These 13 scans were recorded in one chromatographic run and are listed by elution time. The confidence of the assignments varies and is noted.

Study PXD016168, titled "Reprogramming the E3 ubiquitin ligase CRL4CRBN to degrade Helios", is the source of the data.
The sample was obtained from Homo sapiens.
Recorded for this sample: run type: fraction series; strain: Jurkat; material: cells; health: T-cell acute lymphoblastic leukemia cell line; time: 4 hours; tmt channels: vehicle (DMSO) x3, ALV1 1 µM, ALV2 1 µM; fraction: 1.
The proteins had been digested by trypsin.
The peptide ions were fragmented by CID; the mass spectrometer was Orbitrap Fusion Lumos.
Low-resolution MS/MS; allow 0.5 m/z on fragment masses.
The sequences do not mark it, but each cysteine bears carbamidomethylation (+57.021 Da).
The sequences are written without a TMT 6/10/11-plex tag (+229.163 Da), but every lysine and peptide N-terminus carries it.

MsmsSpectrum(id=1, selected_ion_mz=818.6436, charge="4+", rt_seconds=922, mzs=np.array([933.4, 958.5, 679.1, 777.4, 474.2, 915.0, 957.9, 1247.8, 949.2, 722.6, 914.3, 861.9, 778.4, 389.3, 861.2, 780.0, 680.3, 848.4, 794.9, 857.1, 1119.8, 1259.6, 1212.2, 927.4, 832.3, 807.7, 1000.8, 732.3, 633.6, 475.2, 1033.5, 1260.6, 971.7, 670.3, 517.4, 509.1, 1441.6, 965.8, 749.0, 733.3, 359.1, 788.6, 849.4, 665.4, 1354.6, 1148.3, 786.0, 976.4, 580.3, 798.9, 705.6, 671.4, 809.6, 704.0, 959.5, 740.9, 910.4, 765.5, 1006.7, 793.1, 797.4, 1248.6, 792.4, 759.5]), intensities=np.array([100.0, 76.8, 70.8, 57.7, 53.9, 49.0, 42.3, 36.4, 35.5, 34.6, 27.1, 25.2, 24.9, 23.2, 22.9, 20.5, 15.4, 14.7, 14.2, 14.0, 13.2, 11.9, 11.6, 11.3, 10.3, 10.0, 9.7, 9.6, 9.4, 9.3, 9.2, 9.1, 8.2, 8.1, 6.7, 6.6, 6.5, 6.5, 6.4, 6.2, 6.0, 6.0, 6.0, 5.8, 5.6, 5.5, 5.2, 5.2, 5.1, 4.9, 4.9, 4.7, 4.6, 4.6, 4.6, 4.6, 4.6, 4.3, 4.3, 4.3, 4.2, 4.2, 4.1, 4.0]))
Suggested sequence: EDPQARPLEGSSSEDSPPEGQAPPSHSPR picked at isotope +1 (99%)
Modified residues: only the fixed ones; Calculated monoisotopic mass: 3269.5388 Da; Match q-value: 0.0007
Ions assigned: 680.3 is y6, 777.4 is y7, 389.3 is y7++, 848.4 is y8, 976.4 is y9, 1033.5 is y10, 517.4 is y10++, 1259.6 is y12, 679.1 is y13++, 722.6 is y14++, 780.0 is y15++, 933.4 is y27+++, 474.2 is b2, 633.6 is b9++, 749.0 is b12++, 792.4 is b13++, 857.1 is b14++, 914.3 is b15++, 957.9 is b16++, 1119.8 is b19++, 1148.3 is b20++, 1212.2 is b21++, 1247.8 is b22++, 1000.8 is b27+++, 1248.6 is b9-NH3, 949.2 is b16-H2O++, 971.7 is y28+++ or b26+++, 475.2 is b2 iso1, 778.4 is y7 iso1, 849.4 is y8 iso1, 1260.6 is y12 iso1

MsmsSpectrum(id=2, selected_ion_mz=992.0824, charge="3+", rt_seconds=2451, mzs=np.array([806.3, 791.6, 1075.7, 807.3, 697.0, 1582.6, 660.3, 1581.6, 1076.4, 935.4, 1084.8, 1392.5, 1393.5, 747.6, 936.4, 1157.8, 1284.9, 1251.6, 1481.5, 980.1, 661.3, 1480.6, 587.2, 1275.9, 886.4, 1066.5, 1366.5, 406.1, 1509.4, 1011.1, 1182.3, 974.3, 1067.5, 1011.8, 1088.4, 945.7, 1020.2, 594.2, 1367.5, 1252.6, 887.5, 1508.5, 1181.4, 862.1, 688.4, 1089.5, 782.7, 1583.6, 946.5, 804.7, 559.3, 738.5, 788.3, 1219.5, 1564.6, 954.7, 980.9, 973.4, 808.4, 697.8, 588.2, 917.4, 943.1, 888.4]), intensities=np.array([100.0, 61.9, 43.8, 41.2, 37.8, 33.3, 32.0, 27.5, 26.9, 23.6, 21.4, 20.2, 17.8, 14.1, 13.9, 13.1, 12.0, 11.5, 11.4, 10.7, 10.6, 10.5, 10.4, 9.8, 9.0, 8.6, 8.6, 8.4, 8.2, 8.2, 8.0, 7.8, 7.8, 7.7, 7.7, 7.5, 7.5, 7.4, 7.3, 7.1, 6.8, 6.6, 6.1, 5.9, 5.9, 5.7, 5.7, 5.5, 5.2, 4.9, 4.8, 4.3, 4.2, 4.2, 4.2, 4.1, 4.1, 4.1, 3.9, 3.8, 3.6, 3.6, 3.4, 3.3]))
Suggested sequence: QNSTPESDYDNTPNDMEPDGMGSSR picked at isotope +1 (75%) or QNSTPESDYDN(deam)TPNDMEPDGMGSSR (10%) or QNSTPESDYDNTPN(deam)DMEPDGMGSSR (10%)
Ions assigned for the leading candidate: 406.1 is y4, 594.2 is y6, 806.3 is y8, 935.4 is y9, 1066.5 is y10, 1181.4 is y11, 1392.5 is y13, 697.0 is y13++, 747.6 is y14++, 862.1 is y16++, 1157.8 is y21++, 559.3 is b3, 660.3 is b4, 886.4 is b6, 973.4 is b7, 1088.4 is b8, 1366.5 is b10, 1480.6 is b11, 1581.6 is b12, 791.6 is b12++, 1084.8 is b17++, 1284.9 is b21++, 788.3 is y8-H2O, 917.4 is y9-H2O, 1011.1 is b16-H2O++, 1075.7 is b17-H2O++, 1251.6 is y23++ or b9, 661.3 is b4 iso1, 807.3 is y8 iso1, 936.4 is y9 iso1, 1089.5 is b8 iso1, 1367.5 is b10 iso1, 1393.5 is y13 iso1, 1481.5 is b11 iso1, 1582.6 is b12 iso1

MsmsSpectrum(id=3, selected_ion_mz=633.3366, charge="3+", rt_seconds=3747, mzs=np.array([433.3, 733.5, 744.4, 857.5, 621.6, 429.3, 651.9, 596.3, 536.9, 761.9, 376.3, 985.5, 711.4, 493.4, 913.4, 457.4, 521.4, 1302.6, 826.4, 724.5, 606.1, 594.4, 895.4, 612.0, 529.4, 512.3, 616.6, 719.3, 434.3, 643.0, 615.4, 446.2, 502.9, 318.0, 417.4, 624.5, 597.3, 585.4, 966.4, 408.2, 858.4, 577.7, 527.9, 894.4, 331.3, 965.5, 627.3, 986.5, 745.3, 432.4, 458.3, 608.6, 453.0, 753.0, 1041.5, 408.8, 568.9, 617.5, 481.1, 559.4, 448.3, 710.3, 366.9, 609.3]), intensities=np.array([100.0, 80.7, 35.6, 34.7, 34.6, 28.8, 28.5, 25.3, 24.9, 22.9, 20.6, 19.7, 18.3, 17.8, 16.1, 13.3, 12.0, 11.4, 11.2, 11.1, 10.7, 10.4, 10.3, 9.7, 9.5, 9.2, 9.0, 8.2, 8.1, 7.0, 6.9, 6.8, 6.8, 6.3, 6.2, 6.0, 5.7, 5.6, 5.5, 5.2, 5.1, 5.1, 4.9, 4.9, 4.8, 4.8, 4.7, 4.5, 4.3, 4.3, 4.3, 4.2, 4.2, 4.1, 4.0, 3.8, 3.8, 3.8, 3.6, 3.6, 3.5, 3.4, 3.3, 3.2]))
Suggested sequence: GLESQIQSDDYGK (99%)
Modified residues: only the fixed ones; Calculated monoisotopic mass: 1896.9835 Da; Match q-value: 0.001; Specificity: one end was not made by the enzyme
Ions assigned: 376.3 is y1, 433.3 is y2, 596.3 is y3, 711.4 is y4, 826.4 is y5, 913.4 is y6, 457.4 is y6++, 1041.5 is y7, 521.4 is y7++, 577.7 is y8++, 529.4 is b3, 744.4 is b5, 857.5 is b6, 429.3 is b6++, 985.5 is b7, 493.4 is b7++, 536.9 is b8++, 594.4 is b9++, 1302.6 is b10, 651.9 is b10++, 733.5 is b11++, 761.9 is b12++, 895.4 is y6-H2O, 448.3 is y6-H2O++, 527.9 is b8-H2O++, 585.4 is b9-H2O++, 724.5 is b11-H2O++, 753.0 is b12-H2O++, 434.3 is y2 iso1, 597.3 is y3 iso1, 745.3 is b5 iso1, 858.4 is b6 iso1, 986.5 is b7 iso1

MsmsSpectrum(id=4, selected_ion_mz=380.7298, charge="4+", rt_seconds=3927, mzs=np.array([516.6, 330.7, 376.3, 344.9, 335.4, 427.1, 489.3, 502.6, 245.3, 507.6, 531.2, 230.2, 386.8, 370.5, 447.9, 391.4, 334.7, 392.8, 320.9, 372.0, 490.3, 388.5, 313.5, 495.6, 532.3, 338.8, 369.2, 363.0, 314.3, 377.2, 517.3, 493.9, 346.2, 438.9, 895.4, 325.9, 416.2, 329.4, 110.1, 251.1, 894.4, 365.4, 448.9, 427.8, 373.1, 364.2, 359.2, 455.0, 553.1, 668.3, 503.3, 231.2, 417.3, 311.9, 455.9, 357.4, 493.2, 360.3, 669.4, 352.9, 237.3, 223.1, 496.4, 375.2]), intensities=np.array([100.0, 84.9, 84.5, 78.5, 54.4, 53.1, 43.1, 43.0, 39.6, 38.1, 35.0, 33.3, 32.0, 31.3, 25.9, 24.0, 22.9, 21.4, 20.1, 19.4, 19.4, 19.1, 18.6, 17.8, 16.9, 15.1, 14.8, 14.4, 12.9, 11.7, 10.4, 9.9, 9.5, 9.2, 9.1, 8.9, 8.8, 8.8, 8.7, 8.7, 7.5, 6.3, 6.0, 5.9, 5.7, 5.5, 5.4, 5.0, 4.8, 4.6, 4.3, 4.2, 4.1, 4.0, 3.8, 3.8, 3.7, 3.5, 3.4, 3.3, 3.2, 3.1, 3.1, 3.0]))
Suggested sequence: N(deam)ADHLLHLK (98%)
Modified residues: deamidation on N1; Calculated monoisotopic mass: 1518.8924 Da; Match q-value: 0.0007
Ions assigned: 376.3 is y1, 489.3 is y2, 245.3 is y2++, 370.5 is y4++, 427.1 is y5++, 495.6 is y6++, 330.7 is y6+++, 553.1 is y7++, 369.2 is y7+++, 392.8 is y8+++, 416.2 is b2, 531.2 is b3, 668.3 is b4, 334.7 is b4++, 391.4 is b5++, 894.4 is b6, 447.9 is b6++, 516.6 is b7++, 359.2 is y1-NH3, 325.9 is b4-H2O++, 438.9 is b6-H2O++, 503.3 is a3, 344.9 is b7+++ or b1, 110.1 is Imm-H, 377.2 is y1 iso1

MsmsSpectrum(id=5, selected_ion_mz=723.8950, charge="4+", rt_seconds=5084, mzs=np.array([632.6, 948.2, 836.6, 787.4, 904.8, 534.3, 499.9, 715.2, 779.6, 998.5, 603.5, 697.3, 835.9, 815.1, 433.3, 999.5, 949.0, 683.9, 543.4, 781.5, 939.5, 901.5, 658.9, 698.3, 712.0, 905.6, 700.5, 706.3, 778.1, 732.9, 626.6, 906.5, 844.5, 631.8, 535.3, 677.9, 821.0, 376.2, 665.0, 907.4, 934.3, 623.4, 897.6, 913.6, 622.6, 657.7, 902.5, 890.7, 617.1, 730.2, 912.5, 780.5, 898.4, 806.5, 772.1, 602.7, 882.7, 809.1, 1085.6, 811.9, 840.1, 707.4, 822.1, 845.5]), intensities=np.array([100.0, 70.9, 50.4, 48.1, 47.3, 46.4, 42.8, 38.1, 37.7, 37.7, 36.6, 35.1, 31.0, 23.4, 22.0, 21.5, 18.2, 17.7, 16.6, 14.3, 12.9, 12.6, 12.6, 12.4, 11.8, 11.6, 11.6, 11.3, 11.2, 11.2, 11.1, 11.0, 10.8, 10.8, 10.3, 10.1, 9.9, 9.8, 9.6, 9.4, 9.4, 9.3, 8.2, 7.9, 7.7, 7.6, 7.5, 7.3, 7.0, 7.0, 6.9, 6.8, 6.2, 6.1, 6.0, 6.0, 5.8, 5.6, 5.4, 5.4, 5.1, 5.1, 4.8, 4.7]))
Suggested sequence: CQEEEKPVVIHSPGFYTGK (99%)
Modified residues: only the fixed ones; Calculated monoisotopic mass: 2891.5460 Da; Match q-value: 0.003
Ions assigned: 376.2 is y1, 433.3 is y2, 534.3 is y3, 697.3 is y4, 844.5 is y5, 901.5 is y6, 998.5 is y7, 499.9 is y7++, 1085.6 is y8, 543.4 is y8++, 631.8 is b6++, 779.6 is b9++, 835.9 is b10++, 904.8 is b11++, 948.2 is b12++, 632.6 is b12+++, 665.0 is b13+++, 683.9 is b14+++, 732.9 is b15+++, 787.4 is b16+++, 821.0 is b17+++, 535.3 is y3 iso1, 698.3 is y4 iso1, 845.5 is y5 iso1, 902.5 is y6 iso1, 999.5 is y7 iso1

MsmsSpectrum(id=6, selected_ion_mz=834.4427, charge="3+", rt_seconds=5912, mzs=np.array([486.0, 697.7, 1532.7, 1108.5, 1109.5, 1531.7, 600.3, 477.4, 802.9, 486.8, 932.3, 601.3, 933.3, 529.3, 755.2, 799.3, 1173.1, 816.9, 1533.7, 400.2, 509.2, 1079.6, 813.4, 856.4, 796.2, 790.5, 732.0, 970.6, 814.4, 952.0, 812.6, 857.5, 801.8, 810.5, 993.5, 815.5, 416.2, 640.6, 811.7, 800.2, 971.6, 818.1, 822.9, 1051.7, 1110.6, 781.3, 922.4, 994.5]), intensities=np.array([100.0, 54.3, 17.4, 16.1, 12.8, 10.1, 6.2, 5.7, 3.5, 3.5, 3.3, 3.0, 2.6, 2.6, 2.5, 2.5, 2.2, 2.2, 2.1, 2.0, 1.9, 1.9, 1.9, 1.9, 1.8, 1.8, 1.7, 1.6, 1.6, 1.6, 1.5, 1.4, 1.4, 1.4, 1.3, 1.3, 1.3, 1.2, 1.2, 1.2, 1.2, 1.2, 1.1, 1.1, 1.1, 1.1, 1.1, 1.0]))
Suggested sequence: DALAPPQAN(deam)GGPPDPGFLRPQR (90%)
Modified residues: deamidation on N9; Calculated monoisotopic mass: 2500.3026 Da; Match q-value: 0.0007
Ions assigned: 486.0 is y8++, 697.7 is y13++, 755.2 is y14++, 529.3 is b3, 600.3 is b4, 1108.5 is b9, 1531.7 is b14, 601.3 is b4 iso1, 1109.5 is b9 iso1

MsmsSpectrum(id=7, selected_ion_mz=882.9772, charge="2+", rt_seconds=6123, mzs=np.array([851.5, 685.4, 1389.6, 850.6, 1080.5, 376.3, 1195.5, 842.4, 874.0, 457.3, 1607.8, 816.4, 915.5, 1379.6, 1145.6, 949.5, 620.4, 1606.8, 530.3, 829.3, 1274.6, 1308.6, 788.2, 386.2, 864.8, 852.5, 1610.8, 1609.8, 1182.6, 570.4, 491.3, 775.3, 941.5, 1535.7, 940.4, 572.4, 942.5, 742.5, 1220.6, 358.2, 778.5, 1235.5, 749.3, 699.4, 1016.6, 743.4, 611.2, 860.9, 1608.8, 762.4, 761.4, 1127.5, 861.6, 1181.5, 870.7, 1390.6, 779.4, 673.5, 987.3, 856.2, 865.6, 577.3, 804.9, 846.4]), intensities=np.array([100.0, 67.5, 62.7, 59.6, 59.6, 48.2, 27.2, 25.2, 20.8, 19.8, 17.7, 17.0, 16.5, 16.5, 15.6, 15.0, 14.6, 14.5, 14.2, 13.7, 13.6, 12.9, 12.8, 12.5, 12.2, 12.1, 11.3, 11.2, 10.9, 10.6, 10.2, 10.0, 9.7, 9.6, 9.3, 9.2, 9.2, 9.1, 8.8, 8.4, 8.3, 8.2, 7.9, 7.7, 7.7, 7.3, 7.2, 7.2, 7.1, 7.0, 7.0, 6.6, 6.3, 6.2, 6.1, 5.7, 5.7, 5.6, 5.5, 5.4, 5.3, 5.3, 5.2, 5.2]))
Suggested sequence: GVAIN(deam)MVTEEDK (99%)
Modified residues: deamidation on N5; Calculated monoisotopic mass: 1763.9381 Da; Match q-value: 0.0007
Ions assigned: 376.3 is y1, 491.3 is y2, 620.4 is y3, 749.3 is y4, 850.6 is y5, 949.5 is y6, 1080.5 is y7, 1195.5 is y8, 1308.6 is y9, 1379.6 is y10, 386.2 is b2, 457.3 is b3, 570.4 is b4, 685.4 is b5, 816.4 is b6, 915.5 is b7, 1016.6 is b8, 1145.6 is b9, 1274.6 is b10, 1389.6 is b11, 1127.5 is b9-H2O, 358.2 is a2 or y1-H2O, 874.0 is p-H2O++, 1390.6 is b11 iso1

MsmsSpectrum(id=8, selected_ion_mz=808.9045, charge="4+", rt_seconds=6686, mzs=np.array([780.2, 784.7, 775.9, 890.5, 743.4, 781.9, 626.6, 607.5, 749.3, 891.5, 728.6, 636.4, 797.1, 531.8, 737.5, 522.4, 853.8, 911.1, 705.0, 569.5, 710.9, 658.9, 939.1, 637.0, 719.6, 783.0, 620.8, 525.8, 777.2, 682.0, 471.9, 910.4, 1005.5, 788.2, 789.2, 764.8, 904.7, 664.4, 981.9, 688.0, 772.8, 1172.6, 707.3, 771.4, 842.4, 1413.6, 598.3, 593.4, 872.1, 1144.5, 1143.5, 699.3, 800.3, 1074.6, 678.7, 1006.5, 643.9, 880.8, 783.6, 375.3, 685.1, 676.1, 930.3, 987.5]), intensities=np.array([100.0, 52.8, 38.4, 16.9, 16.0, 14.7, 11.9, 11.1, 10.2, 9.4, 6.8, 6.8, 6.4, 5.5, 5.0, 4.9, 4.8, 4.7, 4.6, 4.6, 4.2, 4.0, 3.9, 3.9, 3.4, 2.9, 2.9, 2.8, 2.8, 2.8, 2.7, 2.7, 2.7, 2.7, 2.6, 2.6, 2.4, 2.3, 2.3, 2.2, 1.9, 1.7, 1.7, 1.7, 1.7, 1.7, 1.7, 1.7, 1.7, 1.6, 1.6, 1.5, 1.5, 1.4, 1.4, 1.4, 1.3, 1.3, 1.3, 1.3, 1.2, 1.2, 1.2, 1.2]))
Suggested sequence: EKPELSEPSHLNGPSS(ph)DPEAAFLSR (80%) or EKPELSEPSHLNGPS(ph)SDPEAAFLSR (15%)
Ions assigned for the leading candidate: 522.4 is y4, 664.4 is y6, 890.5 is y8, 1005.5 is y9, 1413.6 is y13, 471.9 is b4++, 636.4 is b7++, 728.6 is b9++, 797.1 is b10++, 910.4 is b12++, 607.5 is b12+++, 939.1 is b13++, 626.6 is b13+++, 743.4 is b16+++, 781.9 is b17+++, 710.9 is b16-H3PO4+++, 749.3 is b17-H3PO4+++, 775.9 is b17-H2O+++, 784.7 is p-H3PO4++++, 891.5 is y8 iso1, 1006.5 is y9 iso1

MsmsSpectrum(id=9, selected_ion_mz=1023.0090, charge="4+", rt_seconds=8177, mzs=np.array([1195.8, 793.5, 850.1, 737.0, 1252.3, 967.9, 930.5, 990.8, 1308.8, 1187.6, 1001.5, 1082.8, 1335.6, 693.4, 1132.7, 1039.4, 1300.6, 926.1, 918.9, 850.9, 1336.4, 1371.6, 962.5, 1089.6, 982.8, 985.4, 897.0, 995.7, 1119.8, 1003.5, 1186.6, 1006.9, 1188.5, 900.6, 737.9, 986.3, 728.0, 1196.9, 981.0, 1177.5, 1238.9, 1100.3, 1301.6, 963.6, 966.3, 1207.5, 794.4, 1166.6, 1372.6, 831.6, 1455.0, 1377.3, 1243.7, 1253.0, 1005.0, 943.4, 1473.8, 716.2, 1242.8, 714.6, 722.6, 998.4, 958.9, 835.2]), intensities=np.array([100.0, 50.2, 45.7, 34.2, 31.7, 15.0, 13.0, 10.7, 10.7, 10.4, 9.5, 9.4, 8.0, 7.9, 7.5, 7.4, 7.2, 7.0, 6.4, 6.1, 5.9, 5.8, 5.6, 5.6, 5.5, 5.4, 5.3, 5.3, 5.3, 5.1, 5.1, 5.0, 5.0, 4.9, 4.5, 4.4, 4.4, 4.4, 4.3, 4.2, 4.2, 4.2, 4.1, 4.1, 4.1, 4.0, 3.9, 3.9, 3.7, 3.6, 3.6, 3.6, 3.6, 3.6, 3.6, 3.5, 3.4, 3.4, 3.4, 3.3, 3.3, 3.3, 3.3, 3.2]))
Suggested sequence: IEEDNLTYQHLLPESPEPSASHALSDYETSEK picked at isotope +1 (99%)
Modified residues: only the fixed ones; Calculated monoisotopic mass: 4086.9952 Da; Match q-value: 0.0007
Ions assigned: 693.4 is y4, 985.4 is y6, 1187.6 is y8, 1300.6 is y9, 1371.6 is y10, 1082.8 is y18++, 1195.8 is y20++, 1252.3 is y21++, 1308.8 is y22++, 1377.3 is y23++, 943.4 is b6, 1207.5 is b8, 1335.6 is b9, 737.0 is b10++, 793.5 is b11++, 850.1 is b12++, 930.5 is b23+++, 967.9 is b24+++, 990.8 is y16++ or b25-H2O+++, 1188.5 is y8 iso1, 1301.6 is y9 iso1, 1336.4 is b9 iso1, 1372.6 is y10 iso1

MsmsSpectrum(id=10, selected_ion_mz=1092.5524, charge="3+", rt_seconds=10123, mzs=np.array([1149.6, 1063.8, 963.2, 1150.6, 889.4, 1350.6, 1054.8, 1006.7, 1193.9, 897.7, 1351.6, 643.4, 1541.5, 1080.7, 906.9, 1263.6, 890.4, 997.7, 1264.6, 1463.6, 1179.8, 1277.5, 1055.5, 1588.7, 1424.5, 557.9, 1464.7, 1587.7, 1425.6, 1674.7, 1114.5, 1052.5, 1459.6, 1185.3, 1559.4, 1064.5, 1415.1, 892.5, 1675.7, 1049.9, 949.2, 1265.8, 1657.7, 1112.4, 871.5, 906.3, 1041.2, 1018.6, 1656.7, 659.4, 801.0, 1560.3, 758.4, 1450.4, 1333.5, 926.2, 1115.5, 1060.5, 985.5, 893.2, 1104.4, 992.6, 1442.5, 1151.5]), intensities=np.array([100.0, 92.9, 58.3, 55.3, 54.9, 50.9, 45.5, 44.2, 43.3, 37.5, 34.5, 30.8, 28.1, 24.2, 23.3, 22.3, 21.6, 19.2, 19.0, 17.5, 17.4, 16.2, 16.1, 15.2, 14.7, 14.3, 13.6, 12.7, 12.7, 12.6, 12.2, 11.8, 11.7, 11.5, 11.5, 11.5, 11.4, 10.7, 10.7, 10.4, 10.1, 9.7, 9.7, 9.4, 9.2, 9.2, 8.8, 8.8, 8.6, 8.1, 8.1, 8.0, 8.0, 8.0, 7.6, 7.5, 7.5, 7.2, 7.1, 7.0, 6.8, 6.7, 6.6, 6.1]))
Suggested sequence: QATEVLNEYFYSHLSNPYPSEEAK picked at isotope +1 (95%)
Modified residues: only the fixed ones; Calculated monoisotopic mass: 3273.6236 Da; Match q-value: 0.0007
Ions assigned: 889.4 is y6, 1052.5 is y7, 1149.6 is y8, 1263.6 is y9, 1350.6 is y10, 1463.6 is y11, 801.0 is y12++, 926.2 is y14++, 1459.6 is y23++, 659.4 is b4, 758.4 is b5, 871.5 is b6, 985.5 is b7, 1114.5 is b8, 1277.5 is b9, 1424.5 is b10, 1587.7 is b11, 1674.7 is b12, 906.9 is b13++, 963.2 is b14++, 1006.7 is b15++, 1063.8 is b16++, 1112.4 is b17++, 1193.9 is b18++, 1333.5 is y10-NH3, 890.4 is y6 iso1, 1115.5 is b8 iso1, 1150.6 is y8 iso1, 1264.6 is y9 iso1, 1351.6 is y10 iso1, 1425.6 is b10 iso1, 1464.7 is y11 iso1, 1588.7 is b11 iso1, 1675.7 is b12 iso1

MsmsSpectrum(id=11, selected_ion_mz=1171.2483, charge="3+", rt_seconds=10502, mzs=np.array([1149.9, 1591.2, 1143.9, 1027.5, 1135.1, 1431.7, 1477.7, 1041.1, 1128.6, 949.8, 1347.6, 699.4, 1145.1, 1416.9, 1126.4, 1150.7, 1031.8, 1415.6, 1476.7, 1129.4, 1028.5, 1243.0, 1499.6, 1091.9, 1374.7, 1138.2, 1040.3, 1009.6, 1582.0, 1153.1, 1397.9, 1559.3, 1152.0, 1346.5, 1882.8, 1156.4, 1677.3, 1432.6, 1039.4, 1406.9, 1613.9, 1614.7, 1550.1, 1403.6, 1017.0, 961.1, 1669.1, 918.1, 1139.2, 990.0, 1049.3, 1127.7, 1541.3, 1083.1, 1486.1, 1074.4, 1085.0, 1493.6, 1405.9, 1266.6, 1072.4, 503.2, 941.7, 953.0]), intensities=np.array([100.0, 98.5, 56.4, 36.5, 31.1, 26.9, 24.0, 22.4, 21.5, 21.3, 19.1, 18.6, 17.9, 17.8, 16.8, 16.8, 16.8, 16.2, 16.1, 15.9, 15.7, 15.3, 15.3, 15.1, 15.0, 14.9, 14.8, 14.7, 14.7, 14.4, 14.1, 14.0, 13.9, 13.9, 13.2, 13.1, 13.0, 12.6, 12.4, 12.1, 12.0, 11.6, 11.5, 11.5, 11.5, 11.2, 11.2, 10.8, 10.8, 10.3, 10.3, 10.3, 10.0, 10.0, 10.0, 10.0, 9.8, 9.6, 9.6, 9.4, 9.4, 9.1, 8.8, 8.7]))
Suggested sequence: TPIGTPAM(ox)NMATPTPGHIMSMTPEQLQAWR picked at isotope +1 (35%) or TPIGTPAMNMATPTPGHIM(ox)SMTPEQLQAWR picked at isotope +1 (30%) or TPIGTPAMNM(ox)ATPTPGHIMSMTPEQLQAWR picked at isotope +1 (20%)
Ions assigned for the leading candidate: 1027.5 is y8, 1346.5 is y11, 1477.7 is y12, 941.7 is y16++, 1406.9 is y25++, 1486.1 is y27++, 1591.2 is y29++, 699.4 is b5, 1431.7 is b12, 961.1 is b17++, 1083.1 is b19++, 1669.1 is b29++, 1126.4 is y20++ or b20++, 1128.6 is y9 or b9, 1476.7 is b26++ or y27-H2O++, 1028.5 is y8 iso1, 1432.6 is b12 iso1

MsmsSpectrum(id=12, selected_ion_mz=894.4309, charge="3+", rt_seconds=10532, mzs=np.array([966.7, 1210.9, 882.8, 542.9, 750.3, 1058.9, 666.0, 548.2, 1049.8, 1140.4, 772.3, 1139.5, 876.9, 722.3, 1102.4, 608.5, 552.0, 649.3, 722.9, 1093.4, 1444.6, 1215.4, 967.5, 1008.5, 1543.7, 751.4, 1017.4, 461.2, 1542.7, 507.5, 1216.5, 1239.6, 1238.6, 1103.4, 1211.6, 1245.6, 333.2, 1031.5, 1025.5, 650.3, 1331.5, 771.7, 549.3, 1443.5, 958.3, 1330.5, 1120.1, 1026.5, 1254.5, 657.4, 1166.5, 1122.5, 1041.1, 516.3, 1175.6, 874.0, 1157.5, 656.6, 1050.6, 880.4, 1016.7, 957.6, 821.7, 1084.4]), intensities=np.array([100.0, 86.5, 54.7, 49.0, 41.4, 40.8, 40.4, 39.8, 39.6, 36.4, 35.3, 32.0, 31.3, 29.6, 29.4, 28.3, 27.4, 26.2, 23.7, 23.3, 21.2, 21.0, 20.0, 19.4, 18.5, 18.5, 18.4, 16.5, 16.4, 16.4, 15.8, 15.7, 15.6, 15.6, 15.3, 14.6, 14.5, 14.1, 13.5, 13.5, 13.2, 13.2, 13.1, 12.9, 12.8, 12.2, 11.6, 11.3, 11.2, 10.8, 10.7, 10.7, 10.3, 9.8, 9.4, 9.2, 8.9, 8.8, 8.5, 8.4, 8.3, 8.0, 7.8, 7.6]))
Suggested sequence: unknown

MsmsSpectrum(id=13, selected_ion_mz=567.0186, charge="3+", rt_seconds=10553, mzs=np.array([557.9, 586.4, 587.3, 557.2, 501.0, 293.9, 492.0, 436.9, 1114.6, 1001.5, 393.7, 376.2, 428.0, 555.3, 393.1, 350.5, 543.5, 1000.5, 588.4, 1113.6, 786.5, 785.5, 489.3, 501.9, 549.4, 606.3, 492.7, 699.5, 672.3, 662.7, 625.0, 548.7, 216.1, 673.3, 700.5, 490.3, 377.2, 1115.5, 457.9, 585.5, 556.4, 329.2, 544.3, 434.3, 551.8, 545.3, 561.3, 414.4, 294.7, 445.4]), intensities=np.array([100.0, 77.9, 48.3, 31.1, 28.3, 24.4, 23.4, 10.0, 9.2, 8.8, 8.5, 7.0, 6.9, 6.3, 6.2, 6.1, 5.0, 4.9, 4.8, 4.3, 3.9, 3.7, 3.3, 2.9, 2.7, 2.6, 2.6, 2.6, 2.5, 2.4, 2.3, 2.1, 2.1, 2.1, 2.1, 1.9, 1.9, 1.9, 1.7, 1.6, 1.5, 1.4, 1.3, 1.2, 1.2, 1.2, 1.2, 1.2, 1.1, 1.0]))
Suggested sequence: AQ(deam)EILSQLPIK (85%)
Modified residues: deamidation on Q2; Calculated monoisotopic mass: 1698.0333 Da; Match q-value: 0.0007
Ions assigned: 376.2 is y1, 489.3 is y2, 586.4 is y3, 293.9 is y3++, 699.5 is y4, 672.3 is b4, 785.5 is b5, 393.7 is b5++, 436.9 is b6++, 1000.5 is b7, 501.0 is b7++, 1113.6 is b8, 557.2 is b8++, 492.0 is b7-H2O++, 377.2 is y1 iso1